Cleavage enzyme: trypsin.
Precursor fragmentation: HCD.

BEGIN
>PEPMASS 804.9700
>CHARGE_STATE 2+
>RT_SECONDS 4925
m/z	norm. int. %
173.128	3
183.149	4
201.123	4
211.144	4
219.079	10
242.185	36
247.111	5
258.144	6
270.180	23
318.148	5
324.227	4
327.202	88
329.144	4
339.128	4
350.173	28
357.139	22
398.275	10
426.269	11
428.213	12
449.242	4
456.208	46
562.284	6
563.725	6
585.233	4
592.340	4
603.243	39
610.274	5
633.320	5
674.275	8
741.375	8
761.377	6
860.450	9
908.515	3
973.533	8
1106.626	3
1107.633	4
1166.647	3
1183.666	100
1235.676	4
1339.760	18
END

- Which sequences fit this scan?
  [+43.0058]-LLGVPIIVQASQAEK (very high, 99%)

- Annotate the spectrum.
  y(11)	1183.666
b(3)	327.202
a(2)	242.185
b(2)	270.180
y(13)	1339.760
b(4)	426.269
a(4)	398.275
y(8)	860.450
y(9)	973.533
y(2)-H2O	258.144
y(5)	562.284
y(7)	761.377
y(6)	633.320
y(11)++	592.340
int(PI)	211.144
int(PI-CO)	183.149
int(QAE)	329.144
int(PII)	324.227
y(11)-NH3	1166.647

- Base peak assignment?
  The ion at m/z 1183.666 is y(11), corresponding to the last 11 residues (PIIVQASQAEK), charge 1+.

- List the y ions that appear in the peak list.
  y5, y6, y7, y8, y9, y11 and y13.

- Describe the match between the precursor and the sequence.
  The error is +0.5 ppm relative to the theoretical m/z of 804.9696.

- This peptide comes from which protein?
  Probable RNA-binding protein 23 (RBM23, Q86U06), residues 231 to 245.